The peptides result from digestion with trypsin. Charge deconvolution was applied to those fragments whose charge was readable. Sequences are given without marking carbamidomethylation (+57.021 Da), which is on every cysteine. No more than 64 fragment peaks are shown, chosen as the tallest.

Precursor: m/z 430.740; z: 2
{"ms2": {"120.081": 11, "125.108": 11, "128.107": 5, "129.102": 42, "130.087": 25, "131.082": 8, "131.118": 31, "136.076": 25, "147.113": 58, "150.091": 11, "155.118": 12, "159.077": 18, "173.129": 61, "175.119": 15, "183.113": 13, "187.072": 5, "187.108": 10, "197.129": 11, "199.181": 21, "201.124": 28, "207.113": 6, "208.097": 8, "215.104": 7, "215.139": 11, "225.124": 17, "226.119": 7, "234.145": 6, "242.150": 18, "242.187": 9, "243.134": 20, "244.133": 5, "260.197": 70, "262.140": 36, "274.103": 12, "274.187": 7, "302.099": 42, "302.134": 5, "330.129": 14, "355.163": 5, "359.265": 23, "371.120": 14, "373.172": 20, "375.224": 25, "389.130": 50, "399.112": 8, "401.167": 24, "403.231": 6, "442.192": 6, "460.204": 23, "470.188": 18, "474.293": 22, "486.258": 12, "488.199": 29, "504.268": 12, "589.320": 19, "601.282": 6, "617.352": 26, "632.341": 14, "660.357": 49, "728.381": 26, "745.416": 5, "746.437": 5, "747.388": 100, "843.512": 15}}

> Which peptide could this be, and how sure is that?
LSADDVLK [high, 99%]

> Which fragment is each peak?
129.102 = y1-H2O | 130.087 = y1-NH3 | 147.113 = y1 | 173.129 = a2 | 183.113 = b2-H2O | 201.124 = b2 | 242.187 = y2-H2O | 260.197 = y2 | 274.103 = int. SAD | 302.099 = int. ADD | 330.129 = int. DDV | 359.265 = y3 | 389.130 = int. SADD | 401.167 = int. ADDV | 474.293 = y4 | 589.320 = y5 | 601.282 = b6 | 660.357 = y6 | 747.388 = y7

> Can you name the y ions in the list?
y1, y2, y3, y4, y5, y6 and y7.

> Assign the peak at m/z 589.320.
Ion: y5. m/z: 589.320. Corresponds to the last 5 residues (DDVLK), charge 1+.